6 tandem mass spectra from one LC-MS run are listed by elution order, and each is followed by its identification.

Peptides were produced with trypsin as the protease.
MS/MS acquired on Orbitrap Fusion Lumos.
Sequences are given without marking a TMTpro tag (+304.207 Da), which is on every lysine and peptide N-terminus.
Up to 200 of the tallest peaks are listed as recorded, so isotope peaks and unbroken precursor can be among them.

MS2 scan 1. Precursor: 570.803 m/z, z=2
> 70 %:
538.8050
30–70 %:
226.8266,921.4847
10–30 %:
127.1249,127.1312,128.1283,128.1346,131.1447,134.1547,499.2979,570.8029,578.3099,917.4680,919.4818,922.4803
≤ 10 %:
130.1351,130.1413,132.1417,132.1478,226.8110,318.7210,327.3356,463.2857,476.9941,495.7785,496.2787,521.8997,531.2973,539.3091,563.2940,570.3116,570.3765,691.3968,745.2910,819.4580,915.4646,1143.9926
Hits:
- SADIQM[Oxidation]R - 90%
Formula: C40[13C]7H82N12[15N]2O16S | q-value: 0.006
Peak labels:
* 563.29 = y4
* 463.29 = b2
* 578.31 = b3
* 691.40 = b4
* 819.46 = b5
* 499.30 = y4-CH4SO
* 538.81 = p-CH4SO++
* 570.80 = p++
* 127.12 = reporter
* 127.13 = reporter
* 128.13 = reporter
* 128.13 = reporter
* 130.14 = reporter
* 130.14 = reporter
* 131.14 = reporter
* 132.14 = reporter
* 132.15 = reporter
* 134.15 = reporter
* 539.31 = p-CH4SO++ isotope

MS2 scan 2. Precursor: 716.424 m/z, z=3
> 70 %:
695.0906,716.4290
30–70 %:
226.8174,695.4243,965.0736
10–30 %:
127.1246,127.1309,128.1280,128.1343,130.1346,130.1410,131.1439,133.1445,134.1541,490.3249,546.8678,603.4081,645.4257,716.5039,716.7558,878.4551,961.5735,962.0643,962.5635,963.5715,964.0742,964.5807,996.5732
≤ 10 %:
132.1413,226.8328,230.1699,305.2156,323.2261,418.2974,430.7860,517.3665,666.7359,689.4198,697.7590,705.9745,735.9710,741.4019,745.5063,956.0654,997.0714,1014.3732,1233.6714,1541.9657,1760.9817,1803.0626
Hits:
- LKEIIHQQM[Oxidation]GGLR - 90%
Formula: C82[13C]14H165N23[15N]4O25S | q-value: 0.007
Peak labels:
* 418.30 = b1
* 490.32 = b3++
* 546.87 = b4++
* 603.41 = b5++
* 735.97 = b7++
* 1803.06 = b10
* 741.40 = y7-CH4SO
* 878.46 = y8-CH4SO
* 1233.67 = y11-CH4SO
* 695.09 = p-CH4SO+++
* 716.43 = p+++
* 305.22 = cleaved tag
* 127.12 = reporter
* 127.13 = reporter
* 128.13 = reporter
* 128.13 = reporter
* 130.13 = reporter
* 130.14 = reporter
* 131.14 = reporter
* 132.14 = reporter
* 133.14 = reporter
* 134.15 = reporter
* 695.42 = p-CH4SO+++ isotope

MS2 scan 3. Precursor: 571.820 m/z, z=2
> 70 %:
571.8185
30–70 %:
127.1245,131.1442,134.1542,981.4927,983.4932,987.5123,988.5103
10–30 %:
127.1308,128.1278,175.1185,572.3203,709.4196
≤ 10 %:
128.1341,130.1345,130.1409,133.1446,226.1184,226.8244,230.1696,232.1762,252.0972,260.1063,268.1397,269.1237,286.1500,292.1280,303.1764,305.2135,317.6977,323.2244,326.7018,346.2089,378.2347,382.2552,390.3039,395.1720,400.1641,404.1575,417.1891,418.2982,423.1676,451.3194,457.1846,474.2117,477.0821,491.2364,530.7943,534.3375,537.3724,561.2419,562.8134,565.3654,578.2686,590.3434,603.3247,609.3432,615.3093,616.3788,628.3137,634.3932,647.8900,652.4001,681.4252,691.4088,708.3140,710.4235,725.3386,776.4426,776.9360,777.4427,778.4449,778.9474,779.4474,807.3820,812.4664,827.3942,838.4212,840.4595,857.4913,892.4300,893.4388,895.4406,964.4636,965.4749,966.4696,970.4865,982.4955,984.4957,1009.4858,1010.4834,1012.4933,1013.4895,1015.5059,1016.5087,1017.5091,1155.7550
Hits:
- LFSGMQR - 99%
Formula: C44[13C]7H84N12[15N]2O13S | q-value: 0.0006
Peak labels:
* 175.12 = y1
* 303.18 = y2
* 491.24 = y4
* 578.27 = y5
* 725.34 = y6
* 418.30 = b1
* 565.37 = b2
* 652.40 = b3
* 709.42 = b4
* 840.46 = b5
* 286.15 = y2-NH3
* 417.19 = y3-NH3
* 474.21 = y4-NH3
* 561.24 = y5-NH3
* 708.31 = y6-NH3
* 634.39 = b3-H2O
* 691.41 = b4-H2O
* 390.30 = a1
* 537.37 = a2
* 681.43 = a4
* 812.47 = a5
* 562.81 = p-H2O++
* 571.82 = p++
* 292.13 = internal-FSG
* 404.16 = internal-SGMQ
* 423.17 = internal-FSGM
* 305.21 = cleaved tag
* 127.12 = reporter
* 127.13 = reporter
* 128.13 = reporter
* 128.13 = reporter
* 130.13 = reporter
* 130.14 = reporter
* 131.14 = reporter
* 133.14 = reporter
* 134.15 = reporter
* 572.32 = p++ isotope
* 710.42 = b4 isotope

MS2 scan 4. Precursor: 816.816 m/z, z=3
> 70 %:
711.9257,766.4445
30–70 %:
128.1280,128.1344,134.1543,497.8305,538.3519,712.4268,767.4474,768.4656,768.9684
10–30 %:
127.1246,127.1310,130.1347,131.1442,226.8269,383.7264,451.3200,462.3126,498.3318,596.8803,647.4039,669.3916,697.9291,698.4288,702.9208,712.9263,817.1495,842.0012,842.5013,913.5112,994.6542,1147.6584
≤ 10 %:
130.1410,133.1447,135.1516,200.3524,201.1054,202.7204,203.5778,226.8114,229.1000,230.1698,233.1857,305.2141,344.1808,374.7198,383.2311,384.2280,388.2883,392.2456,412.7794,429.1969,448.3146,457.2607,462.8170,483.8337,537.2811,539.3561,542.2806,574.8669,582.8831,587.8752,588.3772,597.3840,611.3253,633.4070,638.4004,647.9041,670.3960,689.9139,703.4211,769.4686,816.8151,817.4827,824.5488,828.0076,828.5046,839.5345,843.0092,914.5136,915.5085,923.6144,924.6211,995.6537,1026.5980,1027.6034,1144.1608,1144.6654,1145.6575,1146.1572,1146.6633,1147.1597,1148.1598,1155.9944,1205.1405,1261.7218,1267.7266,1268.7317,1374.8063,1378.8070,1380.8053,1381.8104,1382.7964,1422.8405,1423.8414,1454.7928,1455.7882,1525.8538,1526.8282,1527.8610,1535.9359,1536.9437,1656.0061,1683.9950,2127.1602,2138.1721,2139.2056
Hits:
- SKVAPTTELFPMSK - 99%
Formula: C93[13C]21H189N19[15N]6O30S | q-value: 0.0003
Peak labels:
* 451.32 = y1
* 538.35 = y2
* 669.39 = y3
* 766.44 = y4
* 383.73 = y4++
* 913.51 = y5
* 457.26 = y5++
* 1026.60 = y6
* 1454.79 = y10
* 392.25 = b1
* 824.55 = b2
* 412.78 = b2++
* 923.61 = b3
* 462.31 = b3++
* 994.65 = b4
* 497.83 = b4++
* 596.88 = b6++
* 647.40 = b7++
* 1422.84 = b8
* 711.93 = b8++
* 1535.94 = b9
* 768.47 = b9++
* 842.00 = b10++
* 374.72 = y4-H2O++
* 587.88 = b6-H2O++
* 638.40 = b7-H2O++
* 702.92 = b8-H2O++
* 816.82 = p+++
* 201.11 = internal-PM-CO
* 229.10 = internal-PM
* 344.18 = internal-TEL
* 429.20 = internal-PTTE
* 542.28 = internal-PTTEL
* 305.21 = cleaved tag
* 127.12 = reporter
* 127.13 = reporter
* 128.13 = reporter
* 128.13 = reporter
* 130.13 = reporter
* 130.14 = reporter
* 131.14 = reporter
* 133.14 = reporter
* 134.15 = reporter
* 135.15 = reporter
* 384.23 = y4++ isotope
* 462.82 = b3++ isotope
* 498.33 = b4++ isotope
* 539.36 = y2 isotope
* 588.38 = b6-H2O++ isotope
* 597.38 = b6++ isotope
* 647.90 = b7++ isotope
* 670.40 = y3 isotope
* 703.42 = b8-H2O++ isotope
* 712.43 = b8++ isotope
* 712.93 = b8++ 2nd isotope
* 767.45 = y4 isotope
* 768.97 = b9++ isotope
* 769.47 = b9++ 2nd isotope
* 842.50 = b10++ isotope
* 843.01 = b10++ 2nd isotope
* 914.51 = y5 isotope
* 924.62 = b3 isotope
* 995.65 = b4 isotope
* 1027.60 = y6 isotope
* 1423.84 = b8 isotope
* 1455.79 = y10 isotope
* 1536.94 = b9 isotope

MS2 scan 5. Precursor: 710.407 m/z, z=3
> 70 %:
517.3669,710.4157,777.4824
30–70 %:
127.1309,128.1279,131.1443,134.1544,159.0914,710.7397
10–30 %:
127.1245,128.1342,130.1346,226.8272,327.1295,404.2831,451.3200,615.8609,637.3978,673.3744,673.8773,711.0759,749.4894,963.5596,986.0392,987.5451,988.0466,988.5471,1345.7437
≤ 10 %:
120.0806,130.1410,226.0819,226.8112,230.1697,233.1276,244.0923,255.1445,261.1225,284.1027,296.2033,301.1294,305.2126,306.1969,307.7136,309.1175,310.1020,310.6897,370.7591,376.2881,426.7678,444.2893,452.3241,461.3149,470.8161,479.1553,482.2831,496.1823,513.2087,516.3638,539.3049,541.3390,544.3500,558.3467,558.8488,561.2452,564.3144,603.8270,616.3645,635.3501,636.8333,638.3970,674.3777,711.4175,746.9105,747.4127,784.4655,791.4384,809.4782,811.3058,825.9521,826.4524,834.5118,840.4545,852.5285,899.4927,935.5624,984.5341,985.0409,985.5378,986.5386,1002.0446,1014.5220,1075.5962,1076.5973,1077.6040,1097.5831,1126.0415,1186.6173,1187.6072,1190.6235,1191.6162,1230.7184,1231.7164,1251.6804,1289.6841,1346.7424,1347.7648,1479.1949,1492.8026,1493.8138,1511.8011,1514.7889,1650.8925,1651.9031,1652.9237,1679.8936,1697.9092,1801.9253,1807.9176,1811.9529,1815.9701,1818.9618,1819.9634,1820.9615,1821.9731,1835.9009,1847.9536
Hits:
- RPPITVFDDFWK - 99%
Formula: C90[13C]14H155N19[15N]4O24 | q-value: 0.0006
Peak labels:
* 451.32 = y1
* 637.40 = y2
* 784.47 = y3
* 899.49 = y4
* 1014.52 = y5
* 461.31 = b1
* 558.35 = b7++
* 1230.72 = b8
* 615.86 = b8++
* 1345.74 = b9
* 673.37 = b9++
* 1492.80 = b10
* 746.91 = b10++
* 310.69 = y2-NH3++
* 1650.89 = y11-H2O
* 825.95 = y11-H2O++
* 541.34 = b2-NH3
* 852.53 = b5-NH3
* 426.77 = b5-NH3++
* 120.08 = imm. F
* 159.09 = imm. W
* 305.21 = cleaved tag
* 127.12 = reporter
* 127.13 = reporter
* 128.13 = reporter
* 128.13 = reporter
* 130.13 = reporter
* 130.14 = reporter
* 131.14 = reporter
* 134.15 = reporter
* 452.32 = y1 isotope
* 558.85 = b7++ isotope
* 616.36 = b8++ isotope
* 638.40 = y2 isotope
* 673.88 = b9++ isotope
* 674.38 = b9++ 2nd isotope
* 747.41 = b10++ isotope
* 826.45 = y11-H2O++ isotope
* 1231.72 = b8 isotope
* 1346.74 = b9 isotope
* 1493.81 = b10 isotope
* 1651.90 = y11-H2O isotope
Looks chimeric with: AGMAVGLAGLFIEAHPDPEHAK/4 at m/z 710.64, with b3 564.31, b4 635.35, b6 791.44, y7 1097.58

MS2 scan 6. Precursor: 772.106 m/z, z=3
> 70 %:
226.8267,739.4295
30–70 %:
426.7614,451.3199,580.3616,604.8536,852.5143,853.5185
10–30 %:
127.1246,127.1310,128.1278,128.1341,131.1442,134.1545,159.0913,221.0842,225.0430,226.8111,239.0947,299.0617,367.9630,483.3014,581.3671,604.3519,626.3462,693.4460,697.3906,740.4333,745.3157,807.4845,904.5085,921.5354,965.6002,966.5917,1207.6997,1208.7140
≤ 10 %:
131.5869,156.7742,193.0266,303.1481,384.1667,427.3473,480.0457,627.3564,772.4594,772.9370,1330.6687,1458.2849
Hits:
- GYTLILGNAWNNLEK - 99%
Formula: C94[13C]14H170N22[15N]4O29 | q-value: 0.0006
Peak labels:
* 451.32 = y1
* 580.36 = y2
* 693.45 = y3
* 807.48 = y4
* 921.54 = y5
* 626.35 = b3
* 739.43 = b4
* 852.51 = b5
* 965.60 = b6
* 1207.70 = b9
* 904.51 = y5-NH3
* 159.09 = imm. W
* 127.12 = reporter
* 127.13 = reporter
* 128.13 = reporter
* 128.13 = reporter
* 131.14 = reporter
* 134.15 = reporter
* 581.37 = y2 isotope
* 740.43 = b4 isotope
* 853.52 = b5 isotope